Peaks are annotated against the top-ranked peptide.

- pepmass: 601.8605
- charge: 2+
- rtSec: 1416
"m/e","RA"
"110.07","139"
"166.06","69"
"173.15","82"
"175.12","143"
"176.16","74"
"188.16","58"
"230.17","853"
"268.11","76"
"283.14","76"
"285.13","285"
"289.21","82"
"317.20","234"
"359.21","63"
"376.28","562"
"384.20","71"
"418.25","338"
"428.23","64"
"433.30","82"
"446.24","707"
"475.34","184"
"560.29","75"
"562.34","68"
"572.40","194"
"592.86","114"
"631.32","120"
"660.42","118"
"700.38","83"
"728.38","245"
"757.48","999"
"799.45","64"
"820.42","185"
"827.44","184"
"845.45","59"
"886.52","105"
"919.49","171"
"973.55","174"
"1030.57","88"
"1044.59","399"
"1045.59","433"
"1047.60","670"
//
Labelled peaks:
230.17	tag ion
359.21	b1
376.28	y1
475.34	y2
560.29	b3
572.40	y3
592.86	precursor-H2O++
631.32	b4
700.38	a5
728.38	b5
799.45	a6
827.44	b6
Assignment: [TMT6plex]-ENSAPVK[TMT6plex] - 0.75; [TMT6plex]-SEPGQVK[TMT6plex] - 0.10; [TMT6plex]-ESNAPVK[TMT6plex] - 0.10
Observed mass: 1201.706 Da

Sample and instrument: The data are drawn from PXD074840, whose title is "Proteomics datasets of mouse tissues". Derived from Mus musculus. Experimental condition: strain: C57BL/6N; sex: male and female mixed in TMT set. Proteolytic enzyme: trypsin. Instrument = Orbitrap Exploris 240; fragmentation = HCD.